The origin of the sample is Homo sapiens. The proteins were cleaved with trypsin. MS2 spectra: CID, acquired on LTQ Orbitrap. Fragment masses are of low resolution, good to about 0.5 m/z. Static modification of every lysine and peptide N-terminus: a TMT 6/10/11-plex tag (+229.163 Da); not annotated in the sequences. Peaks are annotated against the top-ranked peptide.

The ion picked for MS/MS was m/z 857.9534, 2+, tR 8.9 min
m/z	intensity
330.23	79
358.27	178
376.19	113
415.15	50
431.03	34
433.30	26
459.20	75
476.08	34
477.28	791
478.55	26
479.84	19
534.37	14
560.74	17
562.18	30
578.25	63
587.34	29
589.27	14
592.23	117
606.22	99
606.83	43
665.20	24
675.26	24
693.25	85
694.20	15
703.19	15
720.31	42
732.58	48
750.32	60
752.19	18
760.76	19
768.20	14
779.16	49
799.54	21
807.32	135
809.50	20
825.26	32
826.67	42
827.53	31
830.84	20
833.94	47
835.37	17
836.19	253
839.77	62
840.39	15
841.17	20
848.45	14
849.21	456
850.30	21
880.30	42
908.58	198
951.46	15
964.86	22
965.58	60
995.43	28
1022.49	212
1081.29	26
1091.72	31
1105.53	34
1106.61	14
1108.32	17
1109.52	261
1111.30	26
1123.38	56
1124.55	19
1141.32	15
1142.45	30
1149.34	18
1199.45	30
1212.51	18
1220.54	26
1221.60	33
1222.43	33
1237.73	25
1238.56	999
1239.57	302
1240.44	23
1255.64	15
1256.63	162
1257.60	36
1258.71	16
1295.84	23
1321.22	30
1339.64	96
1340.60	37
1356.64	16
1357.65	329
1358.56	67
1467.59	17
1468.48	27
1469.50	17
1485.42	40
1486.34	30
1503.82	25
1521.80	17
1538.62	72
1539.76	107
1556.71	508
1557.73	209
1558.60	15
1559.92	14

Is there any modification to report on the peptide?
No modifications to list.

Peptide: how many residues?
Number of residues: 12.

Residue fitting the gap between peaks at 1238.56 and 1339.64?
Taking the difference yields 101.08, in agreement with threonine (T), residue mass 101.05.

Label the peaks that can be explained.
330.23 a1, 358.27 b1 or y1-H2O, 376.19 y1, 459.20 b2, 477.28 y2, 578.25 a3, 592.23 y3, 606.22 b3, 675.26 b4-H2O, 693.25 b4, 694.20 b4 isotope, 720.31 y4, 750.32 b5, 807.32 y5 or b6, 849.21 parent-H2O++, 908.58 y6, 965.58 y7, 995.43 b8, 1022.49 y8, 1105.53 b9-H2O, 1106.61 b9-H2O isotope, 1109.52 y9, 1123.38 b9, 1124.55 b9 isotope, 1220.54 b10-H2O, 1221.60 b10-NH3, 1238.56 b10, 1239.57 b10 isotope, 1256.63 y10, 1257.60 y10 isotope, 1339.64 b11, 1357.65 y11, 1358.56 y11 isotope

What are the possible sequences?
QTFSGGTSQDTK (secure, 99%)

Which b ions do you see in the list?
b2, b3, b4, b5, b8, b9, b10 and b11.

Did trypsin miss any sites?
Zero.